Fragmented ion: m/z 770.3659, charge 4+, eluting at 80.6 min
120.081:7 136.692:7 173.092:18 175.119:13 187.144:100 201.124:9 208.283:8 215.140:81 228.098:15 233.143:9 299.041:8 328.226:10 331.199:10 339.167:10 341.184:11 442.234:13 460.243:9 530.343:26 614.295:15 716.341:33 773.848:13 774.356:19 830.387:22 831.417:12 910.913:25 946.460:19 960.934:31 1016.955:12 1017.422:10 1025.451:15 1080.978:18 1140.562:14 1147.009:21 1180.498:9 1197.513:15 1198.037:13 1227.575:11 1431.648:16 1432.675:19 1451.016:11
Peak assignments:
* 175.12 = y_1
* 530.34 = y_4
* 831.42 = y_7
* 946.46 = y_8
* 1140.56 = y_9
* 1227.58 = y_10
* 614.30 = y_10++
* 1431.65 = y_12
* 716.34 = y_12++
* 773.85 = y_13++
* 830.39 = y_14++
* 960.93 = y_16++
* 1025.45 = y_17++
* 1432.68 = y_25++
* 215.14 = b_2
* 328.23 = b_3
* 1016.96 = y_17-NH3++
* 1080.98 = y_18-NH3++
* 187.14 = a_2
* 201.12 = int IS
* 120.08 = immonium F
* 774.36 = y_13++ 13C
Peptide call: TLISSAITNQETC[Carbamidomethyl]LDGFSH[Carbamidomethyl]DDADKQVR (0.85)
Formula: C127H204N38O49S; Matched intensity: 70%; Cleavages seen: 13 of 26; Precursor neutral mass: 3077.434 Da; Residues whose order the peaks leave open: T1-L2, S4-Q10, T12-C13, G16-F17, D21-D23, K24-V26

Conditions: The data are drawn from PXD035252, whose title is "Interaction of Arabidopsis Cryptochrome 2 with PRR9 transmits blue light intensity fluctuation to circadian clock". Sample species: Arabidopsis thaliana. The study asks how blue light intensity reaches the Arabidopsis circadian clock, showing that CRY2 binds the clock protein PRR9 and limits its phosphorylation. Immunoprecipitation-mass spectrometry of PRR9-GFP from blue-light-exposed transgenic seedlings, in biological replicates, was used to map in vivo PRR9 phosphorylation sites. Protease: trypsin. Run on Orbitrap Fusion Lumos, fragmented with HCD.